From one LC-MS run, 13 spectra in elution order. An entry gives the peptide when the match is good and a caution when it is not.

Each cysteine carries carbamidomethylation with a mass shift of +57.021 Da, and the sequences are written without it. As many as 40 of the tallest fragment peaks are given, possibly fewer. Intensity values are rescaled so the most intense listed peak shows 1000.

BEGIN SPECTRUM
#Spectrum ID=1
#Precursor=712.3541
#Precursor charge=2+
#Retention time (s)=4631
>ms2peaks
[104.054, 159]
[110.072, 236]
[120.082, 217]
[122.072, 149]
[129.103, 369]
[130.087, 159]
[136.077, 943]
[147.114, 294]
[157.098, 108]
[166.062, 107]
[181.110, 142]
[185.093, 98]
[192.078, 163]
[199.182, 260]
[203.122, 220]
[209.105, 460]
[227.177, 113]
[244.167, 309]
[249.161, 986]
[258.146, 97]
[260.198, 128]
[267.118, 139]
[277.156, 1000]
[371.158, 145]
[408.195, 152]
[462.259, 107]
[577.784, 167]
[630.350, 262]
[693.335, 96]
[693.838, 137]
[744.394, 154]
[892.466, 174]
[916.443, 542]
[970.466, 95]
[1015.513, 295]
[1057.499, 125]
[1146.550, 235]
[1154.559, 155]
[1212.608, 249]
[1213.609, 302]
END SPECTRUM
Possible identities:
1. IYMVGDNPASDIK as its M+1 isotope [secure]
Marked peaks: immonium M = 104.054 | y1-H2O = 129.103 | y1-NH3 = 130.087 | immonium Y = 136.077 | y1 = 147.114 | internal VG = 157.098 | a2 = 249.161 | y2 = 260.198 | b2 = 277.156 | internal PASD = 371.158 | b3 = 408.195 | y4 = 462.259 | y6 = 630.350 | y7 = 744.394 | y9 = 916.443 | y10 = 1015.513 | y11 = 1146.550

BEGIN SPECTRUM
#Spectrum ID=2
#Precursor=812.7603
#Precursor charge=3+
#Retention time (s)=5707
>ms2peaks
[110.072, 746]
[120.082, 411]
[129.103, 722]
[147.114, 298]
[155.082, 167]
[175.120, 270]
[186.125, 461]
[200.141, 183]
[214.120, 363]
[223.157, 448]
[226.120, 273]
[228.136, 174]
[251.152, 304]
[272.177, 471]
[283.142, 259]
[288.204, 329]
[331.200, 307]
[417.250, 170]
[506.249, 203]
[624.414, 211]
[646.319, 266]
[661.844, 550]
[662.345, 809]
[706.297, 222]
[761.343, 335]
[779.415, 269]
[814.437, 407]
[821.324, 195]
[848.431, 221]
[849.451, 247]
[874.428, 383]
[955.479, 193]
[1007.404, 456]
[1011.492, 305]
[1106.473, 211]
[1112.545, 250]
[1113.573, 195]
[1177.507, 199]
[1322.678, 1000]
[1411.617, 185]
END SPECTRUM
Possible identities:
1. DKGGINITNTVPLTHLDNDEIR as its M+1 isotope [probable]
Marked peaks: immonium H = 110.072 | y1 = 175.120 | internal KG = 186.125 | internal IN-CO = 200.141 | internal HL-CO = 223.157 | b2-H2O = 226.120 | internal IN = 228.136 | internal HL = 251.152 | b3-H2O = 283.142 | y2 = 288.204 | y3 = 417.250 | y8(2+) = 506.249 | y5 = 646.319 | y11(2+) = 661.844 | y11(2+) iso1 = 662.345 | y6 = 761.343 | y7 = 874.428 | y8 = 1011.492 | y9 = 1112.545 | y11 = 1322.678

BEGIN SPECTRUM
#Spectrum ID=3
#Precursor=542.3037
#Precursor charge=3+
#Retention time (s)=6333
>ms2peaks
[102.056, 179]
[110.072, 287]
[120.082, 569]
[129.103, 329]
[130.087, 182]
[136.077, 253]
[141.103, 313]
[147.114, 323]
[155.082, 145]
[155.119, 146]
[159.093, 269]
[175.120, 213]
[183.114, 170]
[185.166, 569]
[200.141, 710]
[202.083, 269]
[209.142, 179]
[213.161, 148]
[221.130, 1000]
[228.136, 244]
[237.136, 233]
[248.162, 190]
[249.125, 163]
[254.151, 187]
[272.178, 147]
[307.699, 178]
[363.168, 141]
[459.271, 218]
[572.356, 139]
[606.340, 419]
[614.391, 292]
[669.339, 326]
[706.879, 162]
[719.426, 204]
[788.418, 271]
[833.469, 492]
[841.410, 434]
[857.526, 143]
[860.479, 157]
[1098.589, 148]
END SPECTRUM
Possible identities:
1. LVSNIYEVAPGVLTK with a sodium ion in place of a proton (+21.982 Da); the site is not settled [probable]
Marked peaks: y1-H2O = 129.103 | y1-NH3 = 130.087 | immonium Y = 136.077 | y1 = 147.114 | a2 = 185.166 | b2 = 213.161 | y2 = 248.162 | internal PGV = 254.151 | y6(2+) = 307.699 | y11(2+) = 606.340 | y6 = 614.391 | y13(2+) = 706.879 | b7 = 841.410 | y10 = 1098.589

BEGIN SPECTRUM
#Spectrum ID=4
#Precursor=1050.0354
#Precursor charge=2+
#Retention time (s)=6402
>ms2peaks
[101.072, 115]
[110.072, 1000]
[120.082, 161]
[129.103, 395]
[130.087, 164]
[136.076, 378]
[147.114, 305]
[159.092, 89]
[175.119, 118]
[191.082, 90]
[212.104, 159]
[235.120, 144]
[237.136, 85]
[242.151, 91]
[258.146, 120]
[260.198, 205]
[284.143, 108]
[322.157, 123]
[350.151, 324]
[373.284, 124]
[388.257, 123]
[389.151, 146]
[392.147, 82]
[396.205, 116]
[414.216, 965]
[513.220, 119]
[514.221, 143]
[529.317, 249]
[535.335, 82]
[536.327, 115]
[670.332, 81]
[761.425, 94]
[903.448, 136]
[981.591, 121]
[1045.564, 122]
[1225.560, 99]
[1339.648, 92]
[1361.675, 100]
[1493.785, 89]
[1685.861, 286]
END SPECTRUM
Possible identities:
1. IYHPNINSN[Deamidated]GNICLDILK [favoured]
2. IYHPNIN[Deamidated]SNGNICLDILK [outside chance]
Marked peaks under the best match: immonium H = 110.072 | y1-H2O = 129.103 | y1-NH3 = 130.087 | immonium Y = 136.076 | y1 = 147.114 | internal PN = 212.104 | internal HP = 235.120 | y2 = 260.198 | y3 = 373.284 | internal CLD = 389.151 | b3-H2O = 396.205 | b3 = 414.216 | y6 = 761.425 | y16-NH3(2+) = 903.448 | y9 = 1045.564 | b11 = 1225.560 | y12 = 1361.675 | y15 = 1685.861

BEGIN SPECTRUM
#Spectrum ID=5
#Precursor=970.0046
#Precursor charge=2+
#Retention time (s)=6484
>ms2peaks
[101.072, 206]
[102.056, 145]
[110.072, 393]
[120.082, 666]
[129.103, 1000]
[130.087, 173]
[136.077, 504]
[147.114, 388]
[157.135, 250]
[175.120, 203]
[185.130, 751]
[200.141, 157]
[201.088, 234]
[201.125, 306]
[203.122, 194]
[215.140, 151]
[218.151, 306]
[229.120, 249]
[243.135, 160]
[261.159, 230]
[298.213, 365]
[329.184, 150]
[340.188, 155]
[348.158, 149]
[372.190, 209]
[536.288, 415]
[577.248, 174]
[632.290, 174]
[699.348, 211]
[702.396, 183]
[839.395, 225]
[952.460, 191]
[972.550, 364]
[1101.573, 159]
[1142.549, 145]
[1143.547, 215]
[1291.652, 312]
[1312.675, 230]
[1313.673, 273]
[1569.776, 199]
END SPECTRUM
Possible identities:
1. LALAEQGLNSELYFQNK as its M+1 isotope [secure]
Marked peaks: immonium Q = 101.072 | immonium E = 102.056 | immonium F = 120.082 | y1-H2O = 129.103 | y1-NH3 = 130.087 | immonium Y = 136.077 | y1 = 147.114 | a2 = 157.135 | b2 = 185.130 | internal AE = 201.088 | internal EL-CO = 215.140 | internal EL = 243.135 | y2 = 261.159 | b3 = 298.213 | y3-NH3 = 372.190 | y4 = 536.288 | y5 = 699.348 | y9 = 1142.549 | y9 iso1 = 1143.547 | y11 = 1312.675 | y11 iso1 = 1313.673 | y13 = 1569.776

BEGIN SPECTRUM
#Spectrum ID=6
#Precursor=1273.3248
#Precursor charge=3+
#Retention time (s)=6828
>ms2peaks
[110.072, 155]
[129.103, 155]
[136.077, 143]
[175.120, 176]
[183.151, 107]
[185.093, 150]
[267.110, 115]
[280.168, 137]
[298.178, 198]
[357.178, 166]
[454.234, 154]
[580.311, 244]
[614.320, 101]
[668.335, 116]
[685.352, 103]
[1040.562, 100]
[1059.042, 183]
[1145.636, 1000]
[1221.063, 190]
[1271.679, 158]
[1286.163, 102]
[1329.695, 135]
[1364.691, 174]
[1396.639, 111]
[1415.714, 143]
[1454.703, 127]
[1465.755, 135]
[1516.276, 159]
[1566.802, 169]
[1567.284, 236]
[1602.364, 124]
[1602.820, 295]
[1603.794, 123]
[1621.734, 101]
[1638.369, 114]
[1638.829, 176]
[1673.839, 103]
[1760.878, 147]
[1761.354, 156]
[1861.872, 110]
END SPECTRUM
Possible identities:
1. SPISSAAATTTTASTTSTTTTASLN[Deamidated]FAKPPSYTLAQLR [favoured]
Marked peaks: immonium Y = 136.077 | y1 = 175.120 | b2 = 185.093 | b3-H2O = 280.168 | b3 = 298.178 | b5-H2O = 454.234 | b7 = 614.320 | b8 = 685.352 | y19(2+) = 1040.562 | y10 = 1145.636 | y24(2+) = 1286.163 | y25(2+) = 1329.695 | y27(2+) = 1415.714 | y30(2+) = 1567.284 | y31(2+) = 1602.820 | y33(2+) = 1673.839 | y35(2+) = 1760.878

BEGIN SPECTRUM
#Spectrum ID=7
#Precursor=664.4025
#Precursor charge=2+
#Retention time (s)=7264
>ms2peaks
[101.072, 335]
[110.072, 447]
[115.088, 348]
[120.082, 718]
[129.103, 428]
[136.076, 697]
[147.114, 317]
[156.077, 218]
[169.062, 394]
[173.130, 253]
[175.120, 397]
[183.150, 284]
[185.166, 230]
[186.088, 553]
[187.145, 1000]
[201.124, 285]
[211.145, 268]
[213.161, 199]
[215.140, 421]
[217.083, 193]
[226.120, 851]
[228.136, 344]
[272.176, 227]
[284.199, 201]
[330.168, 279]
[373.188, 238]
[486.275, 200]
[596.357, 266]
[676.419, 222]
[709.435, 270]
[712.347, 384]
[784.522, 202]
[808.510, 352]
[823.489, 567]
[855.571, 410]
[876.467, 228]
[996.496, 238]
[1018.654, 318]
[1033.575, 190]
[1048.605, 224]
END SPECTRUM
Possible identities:
1. GQSTVGLLIQLAK [uncertain]
Marked peaks: immonium Q = 101.072 | y1-H2O = 129.103 | y1 = 147.114 | b2-NH3 = 169.062 | b2 = 186.088 | y2-NH3 = 201.124 | y8 = 855.571

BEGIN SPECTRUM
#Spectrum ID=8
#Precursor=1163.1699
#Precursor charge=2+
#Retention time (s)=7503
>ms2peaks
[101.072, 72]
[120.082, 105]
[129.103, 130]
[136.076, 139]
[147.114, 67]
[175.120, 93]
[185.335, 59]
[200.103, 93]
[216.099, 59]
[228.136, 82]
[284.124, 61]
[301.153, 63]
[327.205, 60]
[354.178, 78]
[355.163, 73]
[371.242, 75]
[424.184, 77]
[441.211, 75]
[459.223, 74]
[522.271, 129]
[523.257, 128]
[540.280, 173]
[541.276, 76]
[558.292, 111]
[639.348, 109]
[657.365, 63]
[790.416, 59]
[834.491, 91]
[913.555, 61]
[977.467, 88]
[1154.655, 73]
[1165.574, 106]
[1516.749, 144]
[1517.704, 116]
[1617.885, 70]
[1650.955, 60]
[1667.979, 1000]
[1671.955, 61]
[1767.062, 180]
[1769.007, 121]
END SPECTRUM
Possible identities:
1. QATASVVPSASSLVITALKEPVR as its M+1 isotope [probable]
Marked peaks: a1 = 101.072 | y1 = 175.120 | b2 = 200.103 | b3-NH3 = 284.124 | b3 = 301.153 | b4-H2O = 354.178 | b4-NH3 = 355.163 | y3 = 371.242 | b5-H2O = 441.211 | b5 = 459.223 | b6-H2O = 540.280 | b6 = 558.292 | b7-H2O = 639.348 | b7 = 657.365 | y16(2+) = 834.491 | y8 = 913.555 | y16-NH3 = 1650.955 | y16 = 1667.979 | y17 = 1767.062

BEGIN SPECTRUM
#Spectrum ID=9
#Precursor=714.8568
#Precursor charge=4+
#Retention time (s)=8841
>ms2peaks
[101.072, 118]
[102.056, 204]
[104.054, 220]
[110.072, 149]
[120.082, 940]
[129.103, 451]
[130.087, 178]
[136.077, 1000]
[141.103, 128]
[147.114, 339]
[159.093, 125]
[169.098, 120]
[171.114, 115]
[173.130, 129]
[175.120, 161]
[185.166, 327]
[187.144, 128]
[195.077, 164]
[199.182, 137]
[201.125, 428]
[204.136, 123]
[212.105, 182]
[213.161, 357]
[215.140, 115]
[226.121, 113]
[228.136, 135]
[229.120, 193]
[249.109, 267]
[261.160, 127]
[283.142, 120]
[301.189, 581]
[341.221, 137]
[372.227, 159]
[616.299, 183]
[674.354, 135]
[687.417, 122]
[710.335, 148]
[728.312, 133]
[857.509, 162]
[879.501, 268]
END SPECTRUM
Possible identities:
1. NPADYDKINFDDEVDLIGLTTLAPGK and a sodium ion in place of a proton (+21.982 Da), position not fixed by the fragments [uncertain]
Marked peaks: immonium E = 102.056 | immonium F = 120.082 | y1-H2O = 129.103 | y1-NH3 = 130.087 | immonium Y = 136.077 | internal PA-CO = 141.103 | y1 = 147.114 | internal PA = 169.098 | internal IG = 171.114 | internal LT-CO = 187.144 | b2-NH3 = 195.077 | internal EV-CO = 201.125 | y2 = 204.136 | b2 = 212.105 | internal LT = 215.140 | internal APG = 226.121 | internal IN = 228.136 | internal EV = 229.120 | b3 = 283.142 | y3 = 301.189 | y4 = 372.227 | y9 = 857.509

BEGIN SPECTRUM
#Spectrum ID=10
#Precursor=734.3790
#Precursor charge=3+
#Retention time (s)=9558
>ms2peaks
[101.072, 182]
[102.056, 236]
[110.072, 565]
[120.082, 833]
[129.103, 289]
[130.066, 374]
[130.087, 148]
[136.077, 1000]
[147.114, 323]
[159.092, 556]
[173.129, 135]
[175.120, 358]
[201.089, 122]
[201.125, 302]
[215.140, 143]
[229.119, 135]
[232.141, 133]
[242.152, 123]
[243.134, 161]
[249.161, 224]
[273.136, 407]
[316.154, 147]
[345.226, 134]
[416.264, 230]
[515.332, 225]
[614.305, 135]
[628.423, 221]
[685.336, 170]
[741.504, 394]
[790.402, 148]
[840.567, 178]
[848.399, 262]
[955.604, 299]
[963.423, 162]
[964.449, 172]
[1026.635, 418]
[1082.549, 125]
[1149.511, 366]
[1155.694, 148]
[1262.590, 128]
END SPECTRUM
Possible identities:
1. SNGLNELAEQILQEANISEK as its M+1 isotope [outside chance]
Marked peaks: immonium Q = 101.072 | immonium E = 102.056 | y1-H2O = 129.103 | y2-NH3(2+) = 130.066 | y1-NH3 = 130.087 | y1 = 147.114 | y7 = 790.402

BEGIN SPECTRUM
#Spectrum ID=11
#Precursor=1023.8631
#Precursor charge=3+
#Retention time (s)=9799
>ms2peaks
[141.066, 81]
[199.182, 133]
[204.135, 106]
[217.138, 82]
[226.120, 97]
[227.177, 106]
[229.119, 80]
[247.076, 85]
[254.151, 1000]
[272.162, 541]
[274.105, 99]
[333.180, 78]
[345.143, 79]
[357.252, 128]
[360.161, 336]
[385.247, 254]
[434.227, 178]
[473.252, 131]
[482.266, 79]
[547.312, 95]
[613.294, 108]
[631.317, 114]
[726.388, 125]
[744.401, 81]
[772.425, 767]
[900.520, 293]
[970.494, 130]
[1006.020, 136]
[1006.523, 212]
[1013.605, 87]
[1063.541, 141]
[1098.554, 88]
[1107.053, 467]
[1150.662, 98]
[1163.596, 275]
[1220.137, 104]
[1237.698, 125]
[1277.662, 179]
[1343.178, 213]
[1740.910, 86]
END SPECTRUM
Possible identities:
1. GTIIMDLLSDAAQSETWSHIKPQLTEGK [favoured]
Marked peaks: b2-H2O = 141.066 | internal II-CO = 199.182 | y2 = 204.135 | internal PQ = 226.120 | internal II = 227.177 | internal DL = 229.119 | internal MD = 247.076 | b3-H2O = 254.151 | b3 = 272.162 | internal SDA = 274.105 | y3 = 333.180 | internal QSE = 345.143 | a4 = 357.252 | internal IMD = 360.161 | b4 = 385.247 | y4 = 434.227 | y5 = 547.312 | b6 = 631.317 | b7-H2O = 726.388 | b7 = 744.401 | y7 = 772.425 | y8 = 900.520 | y18(2+) = 1006.020 | y18(2+) iso1 = 1006.523 | y9 = 1013.605 | y19(2+) = 1063.541 | y20(2+) = 1107.053 | y10 = 1150.662 | y21(2+) = 1163.596 | y22(2+) = 1220.137 | y11 = 1237.698 | y23(2+) = 1277.662 | y24(2+) = 1343.178 | y15 = 1740.910

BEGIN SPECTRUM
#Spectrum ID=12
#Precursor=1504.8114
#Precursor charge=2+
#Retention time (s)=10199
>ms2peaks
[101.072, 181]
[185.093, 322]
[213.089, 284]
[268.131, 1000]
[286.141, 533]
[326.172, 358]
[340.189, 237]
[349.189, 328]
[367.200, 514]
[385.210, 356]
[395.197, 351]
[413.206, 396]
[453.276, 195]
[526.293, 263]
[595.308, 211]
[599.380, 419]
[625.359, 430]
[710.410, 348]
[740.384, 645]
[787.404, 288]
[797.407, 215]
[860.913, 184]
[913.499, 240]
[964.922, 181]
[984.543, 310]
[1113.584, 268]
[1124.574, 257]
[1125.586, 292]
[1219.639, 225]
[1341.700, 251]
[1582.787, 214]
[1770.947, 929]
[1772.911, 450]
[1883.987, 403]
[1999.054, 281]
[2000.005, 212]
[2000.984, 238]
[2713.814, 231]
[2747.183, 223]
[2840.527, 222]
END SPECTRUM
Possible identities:
1. SPTVPDLSLVDLPGYIQVEAADQPIELK as its M+1 isotope [probable]
Marked peaks: immonium Q = 101.072 | b2 = 185.093 | internal PD = 213.089 | b3-H2O = 268.131 | b3 = 286.141 | internal PDL = 326.172 | internal PIE = 340.189 | b4-H2O = 367.200 | b4 = 385.210 | internal TVPD = 413.206 | internal PIEL = 453.276 | internal PDLSL = 526.293 | y5 = 599.380 | internal PDLSLV = 625.359 | y6-NH3 = 710.410 | b8 = 797.407 | y8 = 913.499 | y9 = 984.543 | y10 = 1113.584 | y16 = 1770.947 | y18 = 1999.054

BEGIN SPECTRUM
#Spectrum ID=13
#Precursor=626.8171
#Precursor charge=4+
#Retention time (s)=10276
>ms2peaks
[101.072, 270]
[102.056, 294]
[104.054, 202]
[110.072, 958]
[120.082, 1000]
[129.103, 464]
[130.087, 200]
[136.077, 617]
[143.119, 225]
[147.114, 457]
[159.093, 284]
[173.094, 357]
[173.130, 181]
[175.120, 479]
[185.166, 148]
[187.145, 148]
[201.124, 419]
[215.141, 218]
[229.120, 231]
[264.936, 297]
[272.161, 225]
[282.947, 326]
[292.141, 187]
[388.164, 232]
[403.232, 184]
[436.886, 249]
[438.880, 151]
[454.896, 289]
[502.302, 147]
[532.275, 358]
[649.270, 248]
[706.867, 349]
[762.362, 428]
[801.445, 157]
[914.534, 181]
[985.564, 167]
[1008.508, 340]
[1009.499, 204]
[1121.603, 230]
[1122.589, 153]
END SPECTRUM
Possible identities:
1. SYHFNLIDTPGHIDFTIEVER as its M+1 isotope [probable]
Marked peaks: immonium E = 102.056 | immonium H = 110.072 | immonium F = 120.082 | immonium Y = 136.077 | y1 = 175.120 | internal TI-CO = 187.145 | internal ID-CO = 201.124 | internal TI = 215.141 | internal ID = 229.120 | internal PGH = 292.141 | b3 = 388.164 | y3 = 403.232 | y4 = 532.275 | b5 = 649.270 | y12(2+) = 706.867 | b6 = 762.362 | y8 = 1008.508 | y9 = 1121.603

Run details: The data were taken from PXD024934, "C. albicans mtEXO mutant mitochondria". Sample from Candida albicans. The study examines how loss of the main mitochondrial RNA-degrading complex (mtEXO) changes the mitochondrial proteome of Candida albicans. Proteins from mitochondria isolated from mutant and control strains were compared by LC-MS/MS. Experimental condition: material: isolated mitochondria; extract: FASP trypsin digest. The protease used was trypsin. Instrument used: LTQ Orbitrap Elite. Fragmentation used: HCD.